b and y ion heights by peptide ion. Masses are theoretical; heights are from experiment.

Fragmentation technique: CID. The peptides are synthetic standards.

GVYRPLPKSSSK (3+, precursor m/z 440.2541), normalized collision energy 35
| 147.113 | 0.05 | y1
| 157.097 | 0.06 | b2
| 234.145 | 0.02 | y2
| 238.634 | 0.01 | b4²⁺
| 287.161 | 0.10 | b5²⁺
| 317.182 | 0.28 | y6²⁺
| 320.160 | 0.05 | b3
| 321.177 | 0.04 | y3
| 343.703 | 0.14 | b6²⁺
| 373.724 | 0.02 | y7²⁺
| 392.229 | 0.12 | b7²⁺
| 408.209 | 0.32 | y4
| 422.250 | 0.20 | y8²⁺
| 456.277 | 0.01 | b8²⁺
| 476.262 | 0.12 | b4
| 500.301 | 0.10 | y9²⁺
| 536.304 | 0.12 | y5
| 543.309 | 0.04 | b10²⁺
| 573.314 | 0.47 | b5
| 581.833 | 1.00 | y10²⁺
| 586.825 | 0.15 | b11²⁺
| 631.367 | 0.03 | y11²⁺
| 633.357 | 0.26 | y6
| 686.398 | 0.43 | b6
| 783.451 | 0.01 | b7
| 843.493 | 0.03 | y8
| 911.546 | 0.02 | b8

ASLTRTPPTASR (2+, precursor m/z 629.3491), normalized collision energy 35
| 262.151 | 0.09 | y2
| 272.160 | 0.04 | b3
| 314.674 | 0.06 | y6²⁺
| 315.682 | 0.04 | b6²⁺
| 333.188 | 0.07 | y3
| 364.208 | 0.01 | b7²⁺
| 373.208 | 0.09 | b4
| 412.735 | 0.03 | b8²⁺
| 434.236 | 0.10 | y4
| 443.249 | 0.04 | y8²⁺
| 463.259 | 0.08 | b9²⁺
| 493.773 | 0.09 | y9²⁺
| 498.777 | 0.06 | b10²⁺
| 529.309 | 0.58 | b5
| 531.289 | 0.19 | y5
| 542.293 | 0.09 | b11²⁺
| 550.315 | 0.25 | y10²⁺
| 593.831 | 0.12 | y11²⁺
| 727.410 | 0.02 | b7
| 729.389 | 1.00 | y7
| 824.462 | 0.04 | b8
| 925.510 | 0.19 | b9
| 996.547 | 0.30 | b10
| 1083.579 | 0.36 | b11

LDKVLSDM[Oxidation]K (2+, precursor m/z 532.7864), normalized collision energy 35
| 229.118 | 0.05 | b2
| 248.607 | 0.02 | y4²⁺
| 294.148 | 0.84 | y2
| 354.683 | 0.02 | y6²⁺
| 357.213 | 0.14 | b3
| 386.216 | 0.11 | b7²⁺
| 409.175 | 0.09 | y3
| 418.731 | 0.67 | y7²⁺
| 456.282 | 0.42 | b4
| 459.734 | 0.05 | b8²⁺
| 476.244 | 0.16 | y8²⁺
| 496.207 | 0.38 | y4
| 569.366 | 0.19 | b5
| 609.291 | 0.61 | y5
| 656.398 | 0.06 | b6
| 708.360 | 0.53 | y6
| 771.425 | 1.00 | b7
| 836.455 | 0.09 | y7
| 918.460 | 0.09 | b8
| 951.482 | 0.03 | y8

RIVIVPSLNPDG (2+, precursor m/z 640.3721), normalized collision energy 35
| 270.192 | 0.03 | b2
| 288.119 | 0.43 | y3
| 369.261 | 0.02 | b3
| 402.162 | 0.13 | y4
| 482.345 | 0.18 | b4
| 496.816 | 0.04 | b9²⁺
| 515.246 | 0.02 | y5
| 545.343 | 0.05 | b10²⁺
| 581.413 | 1.00 | b5
| 602.278 | 0.14 | y6
| 678.466 | 0.02 | b6
| 699.331 | 0.99 | y7
| 765.498 | 0.04 | b7
| 798.399 | 0.20 | y8
| 878.582 | 0.28 | b8
| 911.483 | 0.03 | y9
| 992.625 | 0.96 | b9

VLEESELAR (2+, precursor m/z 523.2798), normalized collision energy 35
| 175.119 | 0.05 | y1
| 213.160 | 0.25 | b2
| 246.156 | 0.08 | y2
| 288.161 | 0.07 | y5²⁺
| 342.202 | 0.07 | b3
| 359.240 | 0.08 | y3
| 417.204 | 0.08 | y7²⁺
| 471.245 | 0.09 | b4
| 473.746 | 0.10 | y8²⁺
| 488.283 | 0.08 | y4
| 558.277 | 0.02 | b5
| 575.315 | 0.20 | y5
| 687.320 | 0.03 | b6
| 704.357 | 0.29 | y6
| 800.404 | 0.05 | b7
| 833.400 | 1.00 | y7
| 871.441 | 0.04 | b8
| 946.484 | 0.05 | y8

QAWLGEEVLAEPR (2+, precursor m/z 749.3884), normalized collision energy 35
| 272.172 | 0.64 | y2
| 386.182 | 0.24 | b3
| 401.214 | 0.67 | y3
| 472.251 | 0.58 | y4
| 499.266 | 0.18 | b4
| 500.259 | 0.06 | y9²⁺
| 556.288 | 0.09 | b5
| 585.336 | 0.55 | y5
| 649.841 | 0.27 | y11²⁺
| 684.404 | 0.27 | y6
| 685.330 | 0.21 | b6
| 813.446 | 0.27 | y7
| 814.373 | 0.18 | b7
| 913.441 | 0.18 | b8
| 942.489 | 0.15 | y8
| 999.511 | 1.00 | y9
| 1026.526 | 0.27 | b9
| 1097.563 | 0.42 | b10
| 1112.595 | 0.45 | y10
| 1226.605 | 0.30 | b11
| 1298.674 | 0.18 | y11
| 1323.658 | 0.03 | b12
| 1369.711 | 0.03 | y12

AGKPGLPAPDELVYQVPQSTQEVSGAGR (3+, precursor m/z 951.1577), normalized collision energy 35
| 360.199 | 0.02 | y4
| 447.231 | 0.07 | y5
| 524.319 | 0.09 | b6
| 546.299 | 0.03 | y6
| 608.799 | 0.36 | y12²⁺
| 621.372 | 0.02 | b7
| 623.346 | 0.05 | b13²⁺
| 658.334 | 0.08 | y13²⁺
| 675.342 | 0.04 | y7
| 692.409 | 0.04 | b8
| 704.877 | 0.01 | b14²⁺
| 722.363 | 0.08 | y14²⁺
| 768.906 | 0.03 | b15²⁺
| 803.401 | 0.07 | y8
| 818.441 | 0.21 | b16²⁺
| 866.967 | 0.01 | b17²⁺
| 904.489 | 0.06 | b10
| 930.996 | 0.03 | b18²⁺
| 974.492 | 0.02 | y18²⁺
| 991.480 | 0.10 | y10
| 1025.036 | 0.01 | b20²⁺
| 1080.532 | 0.02 | y20²⁺
| 1119.539 | 0.02 | y11
| 1146.615 | 0.02 | b12
| 1153.587 | 0.04 | b22²⁺
| 1164.577 | 0.03 | y22²⁺
| 1203.121 | 0.05 | b23²⁺
| 1216.592 | 1.00 | y12
| 1245.684 | 0.06 | b13
| 1246.637 | 0.06 | b24²⁺
| 1275.148 | 0.01 | b25²⁺
| 1298.156 | 0.03 | y25²⁺
| 1310.666 | 0.06 | b26²⁺
| 1315.660 | 0.10 | y13
| 1408.747 | 0.04 | b14
| 1443.719 | 0.02 | y14
| 1536.806 | 0.02 | b15
| 1606.782 | 0.01 | y15
| 1635.874 | 0.14 | b16

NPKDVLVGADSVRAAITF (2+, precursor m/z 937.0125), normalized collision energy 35
| 340.198 | 0.02 | b3
| 380.218 | 0.01 | y3
| 447.756 | 0.01 | b9²⁺
| 455.225 | 0.05 | b4
| 554.293 | 0.11 | b5
| 598.320 | 0.03 | b12²⁺
| 660.370 | 0.02 | y13²⁺
| 667.377 | 0.19 | b6
| 676.370 | 0.06 | b13²⁺
| 678.393 | 0.20 | y6
| 709.904 | 0.02 | y14²⁺
| 711.889 | 0.10 | b14²⁺
| 747.407 | 0.46 | b15²⁺
| 766.446 | 0.44 | b7
| 767.417 | 0.11 | y15²⁺
| 777.462 | 0.05 | y7
| 803.949 | 1.00 | b16²⁺
| 823.467 | 0.14 | b8
| 831.465 | 0.70 | y16²⁺
| 854.473 | 0.84 | b17²⁺
| 864.494 | 0.28 | y8
| 879.991 | 0.18 | y17²⁺
| 894.504 | 0.15 | b9
| 979.521 | 0.17 | y9
| 1009.531 | 0.14 | b10
| 1050.558 | 0.17 | y10
| 1096.563 | 0.04 | b11
| 1107.579 | 0.92 | y11
| 1195.632 | 0.10 | b12
| 1206.648 | 0.45 | y12
| 1319.732 | 0.30 | y13
| 1351.733 | 0.04 | b13
| 1418.800 | 0.14 | y14
| 1422.770 | 0.03 | b14
| 1493.807 | 0.04 | b15
| 1533.827 | 0.18 | y15
| 1606.891 | 0.02 | b16
| 1661.922 | 0.02 | y16

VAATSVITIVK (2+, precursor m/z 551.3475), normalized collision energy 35
| 171.113 | 0.15 | b2
| 242.150 | 0.09 | b3
| 246.181 | 0.05 | y2
| 343.198 | 0.14 | b4
| 359.265 | 0.07 | y3
| 430.230 | 0.07 | b5
| 460.313 | 0.32 | y4
| 466.295 | 0.10 | y9²⁺
| 501.813 | 0.01 | y10²⁺
| 529.298 | 0.18 | b6
| 573.397 | 0.40 | y5
| 642.382 | 0.18 | b7
| 672.465 | 0.31 | y6
| 743.430 | 0.04 | b8
| 759.497 | 0.48 | y7
| 856.514 | 0.05 | b9
| 860.545 | 0.47 | y8
| 931.582 | 1.00 | y9
| 955.582 | 0.12 | b10
| 1002.619 | 0.09 | y10

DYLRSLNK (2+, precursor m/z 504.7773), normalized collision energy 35
| 147.113 | 0.02 | y1
| 261.156 | 0.08 | y2
| 279.098 | 0.05 | b2
| 365.732 | 0.05 | y6²⁺
| 374.240 | 0.02 | y3
| 392.182 | 0.01 | b3
| 447.264 | 1.00 | y7²⁺
| 461.272 | 0.06 | y4
| 548.283 | 0.05 | b4
| 617.373 | 0.07 | y5
| 635.315 | 0.03 | b5
| 730.457 | 0.11 | y6
| 748.399 | 0.19 | b6
| 862.442 | 0.22 | b7

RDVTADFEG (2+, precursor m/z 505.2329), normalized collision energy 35
| 205.082 | 0.03 | y2
| 352.150 | 0.03 | y3
| 371.204 | 0.02 | b3
| 403.196 | 0.12 | b7²⁺
| 467.177 | 0.02 | y4
| 467.717 | 1.00 | b8²⁺
| 472.251 | 0.03 | b4
| 543.289 | 0.06 | b5
| 639.262 | 0.01 | y6
| 658.315 | 0.14 | b6
| 805.384 | 0.21 | b7